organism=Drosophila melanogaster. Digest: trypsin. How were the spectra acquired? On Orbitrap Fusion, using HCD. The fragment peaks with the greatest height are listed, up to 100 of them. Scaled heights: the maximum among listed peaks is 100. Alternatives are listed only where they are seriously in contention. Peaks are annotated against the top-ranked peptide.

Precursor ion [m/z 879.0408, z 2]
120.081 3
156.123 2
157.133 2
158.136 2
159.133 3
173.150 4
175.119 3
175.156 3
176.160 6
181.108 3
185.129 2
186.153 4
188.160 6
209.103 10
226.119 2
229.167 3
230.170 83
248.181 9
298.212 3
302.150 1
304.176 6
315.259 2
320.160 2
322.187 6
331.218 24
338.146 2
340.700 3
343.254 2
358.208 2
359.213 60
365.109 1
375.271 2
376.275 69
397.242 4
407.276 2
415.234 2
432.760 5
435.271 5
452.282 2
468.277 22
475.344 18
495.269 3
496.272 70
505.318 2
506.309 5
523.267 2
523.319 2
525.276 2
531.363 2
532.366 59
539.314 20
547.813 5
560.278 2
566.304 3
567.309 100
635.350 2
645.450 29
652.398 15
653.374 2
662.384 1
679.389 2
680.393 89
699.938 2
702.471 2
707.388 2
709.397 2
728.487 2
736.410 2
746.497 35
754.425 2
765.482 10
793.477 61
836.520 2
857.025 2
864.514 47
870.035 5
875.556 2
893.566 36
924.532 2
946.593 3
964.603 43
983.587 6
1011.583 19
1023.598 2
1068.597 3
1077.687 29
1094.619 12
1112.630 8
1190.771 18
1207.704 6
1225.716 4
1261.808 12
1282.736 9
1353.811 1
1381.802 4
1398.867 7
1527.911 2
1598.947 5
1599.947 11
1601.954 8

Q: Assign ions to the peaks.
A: 120.081 (imm. F), 157.133 (int AL-CO), 181.108 (int HA-CO), 185.129 (int AL), 209.103 (int HA), 230.170 (tag ion), 298.212 (int ALL), 302.150 (int AFT-H2O), 320.160 (int AFT), 322.187 (int HAL), 331.218 (a1), 359.213 (b1), 376.275 (y1), 432.760 (b6 2+), 435.271 (int HALL), 468.277 (a2), 475.344 (y2), 496.272 (b2), 532.366 (y3), 539.314 (a3), 547.813 (b8-H2O 2+), 567.309 (b3), 645.450 (y4), 652.398 (a4), 662.384 (b4-H2O), 680.393 (b4), 699.938 (y11 2+), 728.487 (y5-H2O), 746.497 (y5), 765.482 (a5), 793.477 (b5), 836.520 (a6), 864.514 (b6), 870.035 (prec-H2O 2+), 875.556 (y6-H2O), 893.566 (y6), 946.593 (y7-H2O), 964.603 (y7), 983.587 (a7), 1011.583 (b7), 1077.687 (y8), 1094.619 (b8-H2O), 1112.630 (b8), 1190.771 (y9), 1207.704 (b9-H2O), 1225.716 (b9), 1261.808 (y10), 1282.736 (b10), 1353.811 (a11), 1381.802 (b11), 1398.867 (y11)

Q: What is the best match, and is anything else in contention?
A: [TMT6plex]-EHALLAFTLGVK[TMT6plex], very strong, 99%

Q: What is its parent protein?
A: Elongation factor 1-alpha 1 (eEF1alpha1, P08736), residues 135 to 146 (shared; other genes: 1).